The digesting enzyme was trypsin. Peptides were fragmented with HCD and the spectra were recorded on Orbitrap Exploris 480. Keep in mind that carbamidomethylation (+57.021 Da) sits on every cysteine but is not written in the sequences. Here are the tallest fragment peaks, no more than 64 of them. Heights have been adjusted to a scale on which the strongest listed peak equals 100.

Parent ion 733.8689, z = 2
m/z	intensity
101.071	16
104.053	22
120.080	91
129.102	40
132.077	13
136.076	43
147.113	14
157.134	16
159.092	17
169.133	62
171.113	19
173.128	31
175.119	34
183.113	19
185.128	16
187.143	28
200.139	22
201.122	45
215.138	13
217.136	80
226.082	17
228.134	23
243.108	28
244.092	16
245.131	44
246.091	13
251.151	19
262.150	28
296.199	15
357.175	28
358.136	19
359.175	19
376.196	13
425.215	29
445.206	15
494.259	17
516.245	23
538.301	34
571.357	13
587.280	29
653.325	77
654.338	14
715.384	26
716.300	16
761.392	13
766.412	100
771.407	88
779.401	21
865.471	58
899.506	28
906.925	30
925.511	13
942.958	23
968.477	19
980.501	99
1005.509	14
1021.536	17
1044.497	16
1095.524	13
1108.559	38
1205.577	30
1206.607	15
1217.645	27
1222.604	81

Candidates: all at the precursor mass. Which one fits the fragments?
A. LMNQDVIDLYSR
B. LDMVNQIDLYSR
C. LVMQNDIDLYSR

Answer: A
Totals of matched b and y ions: 13 for A, 7 for B and 7 for C.

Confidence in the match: secure, 98%
Matched peaks: 101.07 -> imm(Q), 104.05 -> imm(M), 136.08 -> imm(Y), 175.12 -> y1, 217.14 -> a2, 243.11 -> internal NQ, 244.09 -> internal QD, 245.13 -> b2, 246.09 -> internal MN, 262.15 -> y2, 358.14 -> internal NQD, 359.18 -> b3, 425.22 -> y3, 538.30 -> y4, 653.33 -> y5, 766.41 -> y6, 865.47 -> y7, 980.50 -> y8, 1108.56 -> y9, 1205.58 -> b10, 1222.60 -> y10